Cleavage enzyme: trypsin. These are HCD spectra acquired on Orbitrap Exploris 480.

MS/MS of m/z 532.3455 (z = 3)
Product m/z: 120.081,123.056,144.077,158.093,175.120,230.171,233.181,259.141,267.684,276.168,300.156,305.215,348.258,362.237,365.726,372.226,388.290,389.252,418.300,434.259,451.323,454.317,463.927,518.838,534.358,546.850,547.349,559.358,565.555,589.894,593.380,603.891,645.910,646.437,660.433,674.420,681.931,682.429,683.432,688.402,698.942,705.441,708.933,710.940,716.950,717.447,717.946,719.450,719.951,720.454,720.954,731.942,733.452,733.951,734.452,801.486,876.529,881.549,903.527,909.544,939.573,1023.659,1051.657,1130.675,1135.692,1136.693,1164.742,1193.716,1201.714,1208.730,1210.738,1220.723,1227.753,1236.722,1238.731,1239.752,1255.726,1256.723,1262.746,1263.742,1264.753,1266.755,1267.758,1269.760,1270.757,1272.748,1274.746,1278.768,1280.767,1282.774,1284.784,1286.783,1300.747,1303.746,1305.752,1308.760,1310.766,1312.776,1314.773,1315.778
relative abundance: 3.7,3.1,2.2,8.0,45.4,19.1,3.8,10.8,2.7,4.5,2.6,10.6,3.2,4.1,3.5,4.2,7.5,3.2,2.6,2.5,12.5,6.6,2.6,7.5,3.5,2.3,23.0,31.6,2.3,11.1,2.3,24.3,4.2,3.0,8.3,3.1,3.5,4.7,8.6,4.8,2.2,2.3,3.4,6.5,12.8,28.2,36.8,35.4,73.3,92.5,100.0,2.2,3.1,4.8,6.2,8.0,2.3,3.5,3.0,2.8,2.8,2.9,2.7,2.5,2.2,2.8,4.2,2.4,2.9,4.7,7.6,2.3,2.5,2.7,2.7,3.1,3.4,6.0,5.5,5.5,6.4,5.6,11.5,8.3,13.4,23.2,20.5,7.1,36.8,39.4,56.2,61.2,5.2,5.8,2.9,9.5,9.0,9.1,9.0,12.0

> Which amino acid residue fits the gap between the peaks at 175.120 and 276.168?
The spacing of 101.048 matches threonine (T), whose residue mass is 101.048.

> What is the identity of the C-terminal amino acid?
R, arginine.

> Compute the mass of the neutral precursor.
A neutral mass of 1594.015 Da follows from (m/z − 1.00728) × 3.

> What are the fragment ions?
m/z 158.093: y1-NH3
m/z 175.120: y1
m/z 259.141: y2-NH3
m/z 276.168: y2
m/z 305.215: whole tag
m/z 362.237: b1
m/z 372.226: y3-NH3
m/z 389.252: y3
m/z 454.317: b3^2+
m/z 518.838: b4^2+
m/z 547.349: b5^2+
m/z 559.358: y5
m/z 603.891: b6^2+
m/z 660.433: b7^2+
m/z 688.402: y6
m/z 801.486: y7

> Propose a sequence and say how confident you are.
[TMTpro]-GK[TMTpro]LEGLLTR
Estimated confidence: almost certain, 99%

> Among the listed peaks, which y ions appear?
y1, y2, y3, y5, y6 and y7.

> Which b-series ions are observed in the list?
b1, b3, b4, b5, b6 and b7.